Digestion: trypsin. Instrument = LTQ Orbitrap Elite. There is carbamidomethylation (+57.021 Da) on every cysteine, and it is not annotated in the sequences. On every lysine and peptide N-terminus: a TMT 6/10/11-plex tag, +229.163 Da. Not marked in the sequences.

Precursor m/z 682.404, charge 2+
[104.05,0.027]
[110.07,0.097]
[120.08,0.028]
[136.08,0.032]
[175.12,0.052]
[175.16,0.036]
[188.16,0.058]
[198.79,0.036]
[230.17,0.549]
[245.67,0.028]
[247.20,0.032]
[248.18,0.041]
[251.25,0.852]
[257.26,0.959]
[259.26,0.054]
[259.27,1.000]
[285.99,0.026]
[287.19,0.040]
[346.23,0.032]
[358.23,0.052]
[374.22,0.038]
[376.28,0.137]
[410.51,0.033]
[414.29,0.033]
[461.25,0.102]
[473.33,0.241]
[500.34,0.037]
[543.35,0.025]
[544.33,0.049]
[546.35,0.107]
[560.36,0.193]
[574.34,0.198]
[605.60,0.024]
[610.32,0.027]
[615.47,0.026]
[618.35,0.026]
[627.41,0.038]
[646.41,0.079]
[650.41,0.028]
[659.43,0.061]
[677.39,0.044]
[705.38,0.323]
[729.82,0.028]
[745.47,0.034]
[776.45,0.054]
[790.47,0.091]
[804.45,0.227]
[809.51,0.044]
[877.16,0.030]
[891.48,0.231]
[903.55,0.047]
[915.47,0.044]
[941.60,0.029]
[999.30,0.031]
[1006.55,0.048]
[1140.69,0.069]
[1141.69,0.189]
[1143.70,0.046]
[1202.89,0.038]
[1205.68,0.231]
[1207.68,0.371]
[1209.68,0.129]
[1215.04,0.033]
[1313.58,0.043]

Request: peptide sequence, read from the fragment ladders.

At charge 2+, a precursor m/z of 682.404 gives a neutral mass of 1362.793 Da.

y ions in order from the C-terminus, measured from water plus a proton (19.018):
y1 376.28: +357.26 = K(+229.16)
y2 473.33: +97.05 = P
y3 560.36: +87.03 = S
y4 659.43: +99.07 = V
y5 790.47: +131.04 = M
y6 903.55: +113.08 = L/I
End of the y ladder to MH+: 460.25 = an open gap

b series, read from the N-terminus, starting from a proton (1.007):
b1 287.19: +286.18 = G with the terminal +229.16
b2 374.22: +87.03 = S
b3 461.25: +87.03 = S
b4 574.34: +113.09 = L/I
b5 705.38: +131.04 = M
b6 804.45: +99.07 = V
b7 891.48: +87.03 = S
The gap from the last b ion to the whole peptide (MH+, less water) is 454.31, which corresponds to possibly K(+229.16) + P (order not shown)

The spectrum is assigned to GSSLMVSPK, calculated mass 1362.795 Da. The ladders do not distinguish L from I.

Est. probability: 0.99
Labelled peaks:
  104.05 imm(M)
  230.17 tag ion
  287.19 b1+
  346.23 a2+
  374.22 b2+
  376.28 y1+
  461.25 b3+
  473.33 y2+
  546.35 a4+
  560.36 y3+
  574.34 b4+
  659.43 y4+
  677.39 a5+
  705.38 b5+
  776.45 a6+
  790.47 y5+
  804.45 b6+
  891.48 b7+
  903.55 y6+